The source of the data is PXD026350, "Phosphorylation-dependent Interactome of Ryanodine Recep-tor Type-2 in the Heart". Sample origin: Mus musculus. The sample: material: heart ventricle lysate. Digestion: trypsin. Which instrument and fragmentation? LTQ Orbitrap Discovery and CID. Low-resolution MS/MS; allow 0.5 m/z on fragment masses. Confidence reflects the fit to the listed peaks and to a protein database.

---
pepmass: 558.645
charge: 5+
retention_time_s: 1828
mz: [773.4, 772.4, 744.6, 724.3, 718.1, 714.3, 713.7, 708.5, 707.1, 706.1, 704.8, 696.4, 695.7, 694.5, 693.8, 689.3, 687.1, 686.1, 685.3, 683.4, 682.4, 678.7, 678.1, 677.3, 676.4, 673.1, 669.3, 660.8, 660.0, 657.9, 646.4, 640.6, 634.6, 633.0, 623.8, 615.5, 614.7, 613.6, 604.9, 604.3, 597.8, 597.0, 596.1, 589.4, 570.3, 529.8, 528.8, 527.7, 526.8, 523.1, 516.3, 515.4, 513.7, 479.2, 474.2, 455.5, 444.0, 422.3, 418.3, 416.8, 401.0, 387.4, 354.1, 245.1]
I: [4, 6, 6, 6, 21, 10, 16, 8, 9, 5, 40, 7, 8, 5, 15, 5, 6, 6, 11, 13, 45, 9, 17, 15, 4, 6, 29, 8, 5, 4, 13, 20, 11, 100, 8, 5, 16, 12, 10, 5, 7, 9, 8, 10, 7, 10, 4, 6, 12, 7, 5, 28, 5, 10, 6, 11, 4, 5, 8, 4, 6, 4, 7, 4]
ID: QSHQNEEEEDEAVSTEHWHQSPR (strong, 90%)
PTMs: none | Theoretical neutral mass: 2788.1709 Da | Explained intensity: 40% | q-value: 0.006 | Protein: Histidine-rich calcium-binding protein (Hrc, Q9WVE4) | Location: 389-411
Peak annotations:
589.4	y9²⁺
633.0	y10²⁺
682.4	y11²⁺
455.5	y11³⁺
718.1	y12²⁺
479.2	y12³⁺
724.3	b6
613.6	b10²⁺
678.1	b11²⁺
713.7	b12²⁺
660.8	b17³⁺
704.8	b12-H2O²⁺